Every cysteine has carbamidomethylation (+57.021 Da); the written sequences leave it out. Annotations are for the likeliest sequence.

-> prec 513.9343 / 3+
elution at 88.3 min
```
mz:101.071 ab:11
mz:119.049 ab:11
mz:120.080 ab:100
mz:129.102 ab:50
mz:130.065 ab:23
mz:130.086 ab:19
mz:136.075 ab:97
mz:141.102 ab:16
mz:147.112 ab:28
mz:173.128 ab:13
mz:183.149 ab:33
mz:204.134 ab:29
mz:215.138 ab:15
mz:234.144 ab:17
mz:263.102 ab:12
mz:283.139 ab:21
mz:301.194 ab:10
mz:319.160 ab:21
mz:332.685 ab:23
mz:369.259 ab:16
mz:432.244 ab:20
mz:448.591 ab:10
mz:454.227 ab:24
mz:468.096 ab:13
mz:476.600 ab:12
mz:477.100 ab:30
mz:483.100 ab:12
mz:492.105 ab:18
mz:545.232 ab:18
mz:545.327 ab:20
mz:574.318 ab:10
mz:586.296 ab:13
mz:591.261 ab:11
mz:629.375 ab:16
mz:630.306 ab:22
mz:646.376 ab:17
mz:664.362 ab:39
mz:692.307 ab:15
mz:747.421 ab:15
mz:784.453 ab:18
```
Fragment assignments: 147.112 = y1; 204.134 = y2; 319.160 = y3; 432.244 = y4; 545.327 = y5; 646.376 = y6; 747.421 = y7; 630.306 = b6; 129.102 = y1-H2O; 130.086 = y1-NH3; 283.139 = b3-H2O; 136.075 = imm Y
Shortlist: {"DKGSELYTTLIDGK": "99%"}
PTMs: none
Chemical formula: C67H110N16O25
Theoretical neutral mass: 1538.7828 Da
Matched intensity: 39%
Precursor neutral mass: 1538.781 Da
Order not fixed by the main ion series: D1-L6
Probably co-isolated: IRVPYQPIDAQLK [z=3] - 369.259 = b3; 574.318 = y5; 629.375 = b5; 784.453 = y7

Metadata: The sample: organism: Arabidopsis thaliana; strain: Col-0; material: purified chloroplasts from rosette leaves; time: about 9 weeks after sowing; medium: potting mix, short day (10 h light); extract: PreOmics iST lysis, S-trap tryptic digest. Digested with trypsin. The measurements used Q Exactive HF as the mass spectrometer and HCD for fragmentation.